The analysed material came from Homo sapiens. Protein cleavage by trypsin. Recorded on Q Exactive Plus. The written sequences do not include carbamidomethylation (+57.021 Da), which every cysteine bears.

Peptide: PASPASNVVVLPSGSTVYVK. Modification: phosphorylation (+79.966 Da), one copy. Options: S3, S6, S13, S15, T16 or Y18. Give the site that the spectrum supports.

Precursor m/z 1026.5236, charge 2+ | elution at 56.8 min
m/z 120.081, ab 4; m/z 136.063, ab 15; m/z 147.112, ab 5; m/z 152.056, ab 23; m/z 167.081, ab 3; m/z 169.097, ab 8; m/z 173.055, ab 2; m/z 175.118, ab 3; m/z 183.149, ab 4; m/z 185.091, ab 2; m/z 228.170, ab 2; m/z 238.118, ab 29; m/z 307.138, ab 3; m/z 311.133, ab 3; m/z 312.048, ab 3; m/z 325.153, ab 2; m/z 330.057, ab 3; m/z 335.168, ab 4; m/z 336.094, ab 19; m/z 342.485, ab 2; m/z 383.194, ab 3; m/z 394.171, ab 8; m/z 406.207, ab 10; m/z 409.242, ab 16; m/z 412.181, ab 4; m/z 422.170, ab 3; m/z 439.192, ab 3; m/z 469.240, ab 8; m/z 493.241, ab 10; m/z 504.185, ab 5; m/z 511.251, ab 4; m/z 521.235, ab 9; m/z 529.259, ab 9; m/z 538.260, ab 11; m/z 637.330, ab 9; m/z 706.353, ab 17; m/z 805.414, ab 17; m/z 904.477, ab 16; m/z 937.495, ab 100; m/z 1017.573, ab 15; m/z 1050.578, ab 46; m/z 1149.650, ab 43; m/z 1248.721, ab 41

The modified residue is S3: PAS(ph)PASNVVVLPSGSTVYVK. Fits S3, not S6: b3 at 336.094 and b5 at 504.185. y9 at 937.495, y10 at 1050.578 and y11 at 1149.650 can be explained by S3 but not by S13. S3 fits y9 at 937.495, y10 at 1050.578 and y11 at 1149.650; the alternative, S15, fails to.

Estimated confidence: high, 99%
Peak annotations: 147.112 is y1, 167.081 is internal PS-H2O, 169.097 is b2, 185.091 is internal PS, 228.170 is y2-H2O, 238.118 is b3-H3PO4, 335.168 is b4-H3PO4, 336.094 is b3, 406.207 is b5-H3PO4, 409.242 is y3, 469.240 is internal PASNV, 493.241 is b6-H3PO4, 504.185 is b5, 529.259 is internal PSGSTV, 706.353 is b8-H3PO4, 805.414 is b9-H3PO4, 904.477 is b10-H3PO4, 937.495 is y9, 1017.573 is b11-H3PO4, 1050.578 is y10, 1149.650 is y11, 1248.721 is y12